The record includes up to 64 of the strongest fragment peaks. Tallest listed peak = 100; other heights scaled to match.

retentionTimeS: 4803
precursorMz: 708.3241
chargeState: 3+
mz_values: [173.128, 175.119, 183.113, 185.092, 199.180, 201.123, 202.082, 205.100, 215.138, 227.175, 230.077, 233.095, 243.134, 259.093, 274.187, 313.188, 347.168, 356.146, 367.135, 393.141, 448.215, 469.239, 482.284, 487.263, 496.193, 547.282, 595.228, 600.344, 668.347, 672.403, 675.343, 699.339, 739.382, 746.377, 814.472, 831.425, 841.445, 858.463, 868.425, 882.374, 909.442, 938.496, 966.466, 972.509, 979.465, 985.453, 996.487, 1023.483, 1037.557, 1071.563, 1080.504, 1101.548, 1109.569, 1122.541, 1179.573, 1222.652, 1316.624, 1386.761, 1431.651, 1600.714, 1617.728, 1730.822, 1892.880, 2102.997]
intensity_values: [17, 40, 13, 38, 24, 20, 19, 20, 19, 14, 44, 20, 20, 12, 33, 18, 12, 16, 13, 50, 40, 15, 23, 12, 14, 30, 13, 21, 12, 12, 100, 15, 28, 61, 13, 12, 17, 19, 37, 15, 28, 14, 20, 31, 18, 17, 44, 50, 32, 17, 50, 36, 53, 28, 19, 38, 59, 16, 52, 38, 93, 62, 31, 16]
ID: NDYIWDH[Carbamidomethyl]VNYAGAVTGDR
Confidence in the match: moderate
Lower-ranked matches: none
Fragment assignments: 173.128 is int(VT-CO); 175.119 is y1; 183.113 is int(VT-H2O); 201.123 is int(VT); 202.082 is a2; 230.077 is b2; 347.168 is y3; 393.141 is b3; 448.215 is y4; 496.193 is int(WDH[Carbamidomethyl]); 547.282 is y5; 675.343 is y7; 746.377 is y8; 909.442 is y9; 1023.483 is y10; 1316.624 is y12; 1431.651 is y13; 1600.714 is y14-NH3; 1617.728 is y14; 1730.822 is y15

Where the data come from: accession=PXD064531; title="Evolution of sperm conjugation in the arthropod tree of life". Conditions of this sample: organism: Cuerna striata; material: spermatostyles (pooled from several males); extract: SDS-PAGE gel slice, in-gel tryptic digest; fraction: gel slice 3. Protease: trypsin. Instrument | Orbitrap Fusion Lumos.